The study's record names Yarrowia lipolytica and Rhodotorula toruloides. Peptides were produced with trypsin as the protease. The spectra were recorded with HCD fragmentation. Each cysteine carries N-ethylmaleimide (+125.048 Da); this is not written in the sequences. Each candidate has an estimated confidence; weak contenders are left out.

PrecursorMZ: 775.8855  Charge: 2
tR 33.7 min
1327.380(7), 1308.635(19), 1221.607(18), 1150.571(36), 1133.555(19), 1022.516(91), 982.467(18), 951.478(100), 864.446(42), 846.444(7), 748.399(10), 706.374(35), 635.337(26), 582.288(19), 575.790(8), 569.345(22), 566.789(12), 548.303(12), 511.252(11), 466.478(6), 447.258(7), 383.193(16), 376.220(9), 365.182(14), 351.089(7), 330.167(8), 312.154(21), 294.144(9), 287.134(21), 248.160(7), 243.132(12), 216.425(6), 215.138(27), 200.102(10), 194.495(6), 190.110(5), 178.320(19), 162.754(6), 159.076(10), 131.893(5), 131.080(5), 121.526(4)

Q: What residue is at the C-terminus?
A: Lysine, i.e. K.

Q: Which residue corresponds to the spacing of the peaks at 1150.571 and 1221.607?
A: The gap is 71.036, which matches alanine (A), residue mass 71.037.

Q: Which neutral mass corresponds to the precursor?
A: 1549.756 Da = 2 × (m/z − 1.00728).

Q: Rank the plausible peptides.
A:
- ELSAQASSAASTAQTK (firm)

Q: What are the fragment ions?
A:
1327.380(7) [?], 1308.635(19) [y(14)], 1221.607(18) [y(13)], 1150.571(36) [y(12)], 1133.555(19) [y(12)-NH3], 1022.516(91) [y(11)], 982.467(18) [?], 951.478(100) [y(10)], 864.446(42) [y(9)], 846.444(7) [y(9)-H2O], 748.399(10) [?], 706.374(35) [y(7)], 635.337(26) [y(6)], 582.288(19) [b(6)-H2O], 575.790(8) [y(12)++], 569.345(22) [?], 566.789(12) [y(12)-H2O++], 548.303(12) [y(5)], 511.252(11) [b(5)-H2O], 466.478(6) [?], 447.258(7) [y(4)], 383.193(16) [b(4)-H2O], 376.220(9) [y(3)], 365.182(14) [?], 351.089(7) [?], 330.167(8) [b(3)], 312.154(21) [b(3)-H2O], 294.144(9) [?], 287.134(21) [internal SAQ], 248.160(7) [y(2)], 243.132(12) [b(2)], 216.425(6) [?], 215.138(27) [a(2)], 200.102(10) [internal AQ], 194.495(6) [?], 190.110(5) [?], 178.320(19) [?], 162.754(6) [?], 159.076(10) [internal SA], 131.893(5) [?], 131.080(5) [internal SA-CO], 121.526(4) [?]

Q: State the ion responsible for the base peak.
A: The signal at m/z 951.478 is annotated y(10): the last 10 residues (SSAASTAQTK), charge 1+.

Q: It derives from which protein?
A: FGENESH: predicted gene_6.421 protein (FGENESH: predicted gene_6.421, A0A0K3CFA6, Rhodotorula toruloides), residues 386 to 401 (shared; other genes: 1).

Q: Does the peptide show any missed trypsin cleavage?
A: None were missed.